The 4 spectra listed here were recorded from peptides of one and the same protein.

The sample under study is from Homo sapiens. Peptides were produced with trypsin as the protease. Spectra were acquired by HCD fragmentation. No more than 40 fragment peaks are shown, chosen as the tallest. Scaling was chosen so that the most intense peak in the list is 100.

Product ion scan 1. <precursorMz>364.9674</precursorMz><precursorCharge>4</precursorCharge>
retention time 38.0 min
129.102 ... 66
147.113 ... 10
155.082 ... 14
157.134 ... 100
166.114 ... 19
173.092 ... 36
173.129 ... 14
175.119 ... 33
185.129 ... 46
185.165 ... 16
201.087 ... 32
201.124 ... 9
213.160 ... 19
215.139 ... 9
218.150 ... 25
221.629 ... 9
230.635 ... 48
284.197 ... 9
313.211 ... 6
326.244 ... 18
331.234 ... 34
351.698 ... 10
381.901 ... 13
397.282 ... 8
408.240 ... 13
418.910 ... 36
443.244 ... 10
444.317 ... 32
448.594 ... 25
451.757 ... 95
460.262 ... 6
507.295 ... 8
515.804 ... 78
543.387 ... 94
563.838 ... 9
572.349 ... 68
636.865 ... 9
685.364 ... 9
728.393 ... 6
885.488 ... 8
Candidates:
1) IAEIKSLLEERR	almost certain
Peak identities: 157.13 a2 | 166.11 y2^2 | 173.09 AE-28 internal | 173.13 SL-28 internal | 175.12 y1 | 185.13 b2 | 201.09 AE internal | 201.12 SL internal | 221.63 y3-18^2 | 230.64 y3^2 | 313.21 y2-18 | 351.70 y5^2 | 381.90 y9^3 | 408.24 y6^2 | 448.59 y11^3 | 451.76 y7^2 | 460.26 y3 | 507.30 y8-17^2 | 515.80 y8^2 | 563.84 y9-17^2 | 572.35 y9^2 | 636.87 y10^2 | 685.36 y5-17

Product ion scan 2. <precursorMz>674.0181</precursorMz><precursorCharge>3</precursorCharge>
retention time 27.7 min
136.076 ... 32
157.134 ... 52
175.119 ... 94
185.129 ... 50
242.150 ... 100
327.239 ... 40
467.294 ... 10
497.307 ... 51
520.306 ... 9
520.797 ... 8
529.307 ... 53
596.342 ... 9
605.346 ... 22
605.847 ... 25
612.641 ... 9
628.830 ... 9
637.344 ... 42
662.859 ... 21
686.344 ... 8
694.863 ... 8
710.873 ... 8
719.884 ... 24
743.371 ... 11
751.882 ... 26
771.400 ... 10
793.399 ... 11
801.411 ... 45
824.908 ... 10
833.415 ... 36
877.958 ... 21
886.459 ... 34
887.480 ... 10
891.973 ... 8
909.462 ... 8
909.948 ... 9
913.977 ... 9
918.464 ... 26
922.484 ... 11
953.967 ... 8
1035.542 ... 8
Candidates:
1) IAGLYNDSEPPRKTM[+15.9949]RR	almost certain
Peak identities: 136.08 immonium Y | 157.13 a2 | 175.12 y1 | 185.13 b2 | 242.15 b3 | 497.31 y8-64^2 | 520.31 y8-18^2 | 520.80 y8-17^2 | 529.31 y8^2 | 605.35 y10-64^2 | 605.85 y10-64^2 iso1 | 612.64 y15^3 | 628.83 y10-17^2 | 637.34 y10^2 | 662.86 y11-64^2 | 686.34 y11-17^2 | 694.86 y11^2 | 719.88 y12-64^2 | 743.37 y12-17^2 | 751.88 y12^2 | 801.41 y13-64^2 | 833.42 y13^2 | 886.46 y15-64^2 | 909.46 y15-18^2 | 909.95 y15-17^2 | 918.46 y15^2

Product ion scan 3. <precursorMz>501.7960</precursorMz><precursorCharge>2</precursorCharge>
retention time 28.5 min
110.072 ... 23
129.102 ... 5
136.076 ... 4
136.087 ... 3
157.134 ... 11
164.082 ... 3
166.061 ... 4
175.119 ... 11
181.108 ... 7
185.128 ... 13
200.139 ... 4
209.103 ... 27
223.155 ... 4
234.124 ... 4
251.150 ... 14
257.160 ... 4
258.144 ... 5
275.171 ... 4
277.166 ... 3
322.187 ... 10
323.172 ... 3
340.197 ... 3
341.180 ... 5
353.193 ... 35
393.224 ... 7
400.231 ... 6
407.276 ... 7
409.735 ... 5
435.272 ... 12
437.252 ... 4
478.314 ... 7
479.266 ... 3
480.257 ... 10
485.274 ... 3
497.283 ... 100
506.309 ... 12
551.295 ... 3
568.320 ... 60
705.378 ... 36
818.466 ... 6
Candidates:
1) ALIHAPPQR	almost certain
Peak identities: 110.07 immonium H | 157.13 a2 | 175.12 y1 | 181.11 HA-28 internal | 185.13 b2 | 209.10 HA internal | 223.16 IH-28 internal | 251.15 IH internal | 322.19 IHA internal | 323.17 PPQ internal | 353.19 y6^2 | 400.23 y3 | 407.28 a4 | 409.74 y7^2 | 435.27 b4 | 478.31 a5 | 480.26 y4-17 | 497.28 y4 | 506.31 b5 | 551.30 y5-17 | 568.32 y5 | 705.38 y6 | 818.47 y7

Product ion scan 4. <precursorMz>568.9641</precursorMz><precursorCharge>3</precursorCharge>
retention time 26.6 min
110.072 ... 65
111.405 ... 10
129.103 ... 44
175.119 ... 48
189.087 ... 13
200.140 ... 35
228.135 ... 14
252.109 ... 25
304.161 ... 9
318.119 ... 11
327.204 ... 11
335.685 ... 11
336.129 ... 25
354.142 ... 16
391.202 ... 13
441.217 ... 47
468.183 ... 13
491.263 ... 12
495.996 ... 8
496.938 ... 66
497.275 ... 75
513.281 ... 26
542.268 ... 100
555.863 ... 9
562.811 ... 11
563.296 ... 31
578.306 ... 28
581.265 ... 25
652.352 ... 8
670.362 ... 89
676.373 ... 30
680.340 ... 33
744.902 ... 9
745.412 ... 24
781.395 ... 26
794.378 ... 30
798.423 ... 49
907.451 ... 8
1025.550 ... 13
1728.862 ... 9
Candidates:
1) SEHNLVNIQKTHER	almost certain
Peak identities: 110.07 immonium H | 175.12 y1 | 189.09 a2 | 200.14 NL-28 internal | 228.14 NL internal | 252.11 HN internal | 304.16 y2 | 327.20 NLV internal | 335.69 y5^2 | 336.13 b3-18 | 354.14 b3 | 391.20 y6-17^2 | 441.22 y3 | 468.18 b4 | 496.94 y12^3 | 497.28 y12^3 iso1 | 513.28 y8^2 | 542.27 y4 | 562.81 y9^2 | 563.30 precursor-17^3 | 581.27 b5 | 652.35 y5-18 | 670.36 y5 | 676.37 y11^2 | 680.34 b6 | 744.90 y12^2 | 781.40 y6-17 | 794.38 b7 | 798.42 y6 | 907.45 b8 | 1025.55 y8

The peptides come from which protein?
SAGA-associated factor 29 (SGF29, Q96ES7).

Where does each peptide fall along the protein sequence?
SEHNLVNIQKTHER (31-44), IAEIKSLLEERR (84-95), IAGLYNDSEPPRKTMRR (100-116), ALIHAPPQR (247-255).

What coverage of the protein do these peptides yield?
52/293 residues (18%).